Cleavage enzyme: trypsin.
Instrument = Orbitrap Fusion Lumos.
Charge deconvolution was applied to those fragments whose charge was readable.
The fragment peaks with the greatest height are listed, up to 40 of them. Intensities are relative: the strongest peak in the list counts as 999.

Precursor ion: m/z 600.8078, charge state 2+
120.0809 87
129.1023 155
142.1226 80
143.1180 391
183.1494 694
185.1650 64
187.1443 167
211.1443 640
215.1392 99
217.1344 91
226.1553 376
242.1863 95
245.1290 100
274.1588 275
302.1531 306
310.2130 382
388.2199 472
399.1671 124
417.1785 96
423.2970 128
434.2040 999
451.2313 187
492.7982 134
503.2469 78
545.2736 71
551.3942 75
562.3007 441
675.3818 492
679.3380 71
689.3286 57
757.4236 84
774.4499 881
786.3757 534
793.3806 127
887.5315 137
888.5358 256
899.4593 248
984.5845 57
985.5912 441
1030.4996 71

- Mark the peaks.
  388.22 y4; 503.25 y5; 689.33 y6; 786.38 y7; 899.46 y8; 1030.50 y9; 302.15 b2; 129.10 y1-18; 143.12 a1; 274.16 a2; 399.17 int PWD

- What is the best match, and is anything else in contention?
  (cam)-IMLPWDPSGK
Certainty: 0.85
Not ruled out: anything else, probability 0.15

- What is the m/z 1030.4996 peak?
  Identity of m/z 1030.4996: y9 - the last 9 residues (MLPWDPSGK), charge 1+.

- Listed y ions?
  y4, y5, y6, y7, y8 and y9.

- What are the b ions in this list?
  b2.